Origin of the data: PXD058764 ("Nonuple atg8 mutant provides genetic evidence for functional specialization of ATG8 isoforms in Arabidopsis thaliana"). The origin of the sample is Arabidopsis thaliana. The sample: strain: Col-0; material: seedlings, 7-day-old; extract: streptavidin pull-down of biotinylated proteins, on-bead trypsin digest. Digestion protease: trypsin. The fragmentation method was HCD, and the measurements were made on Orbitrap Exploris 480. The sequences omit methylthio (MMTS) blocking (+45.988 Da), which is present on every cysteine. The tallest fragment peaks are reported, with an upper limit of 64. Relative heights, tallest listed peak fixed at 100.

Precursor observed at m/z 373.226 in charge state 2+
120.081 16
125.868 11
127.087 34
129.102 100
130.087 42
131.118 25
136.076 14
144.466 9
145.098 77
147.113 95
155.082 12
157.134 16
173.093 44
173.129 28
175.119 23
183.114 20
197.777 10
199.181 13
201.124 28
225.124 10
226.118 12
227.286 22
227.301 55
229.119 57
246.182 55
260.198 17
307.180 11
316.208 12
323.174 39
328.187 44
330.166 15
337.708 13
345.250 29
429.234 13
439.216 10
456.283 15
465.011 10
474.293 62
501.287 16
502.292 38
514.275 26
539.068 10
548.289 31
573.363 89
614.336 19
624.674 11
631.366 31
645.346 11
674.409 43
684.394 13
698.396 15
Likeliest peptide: ATVEVVK
P(correct): 99%
Close rivals: none in contention
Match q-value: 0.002; Precursor neutral mass: 744.437 Da; Order taken from the database: none
Labelled peaks: 147.113 y1+ | 246.182 y2+ | 345.250 y3+ | 474.293 y4+ | 573.363 y5+ | 674.409 y6+ | 337.708 y6++ | 173.093 b2+ | 129.102 y1-H2O+ | 130.087 y1-NH3+ | 456.283 y4-H2O+ | 155.082 b2-H2O+ | 145.098 a2+ | 328.187 internal VEV | 330.166 internal TVE | 429.234 internal TVEV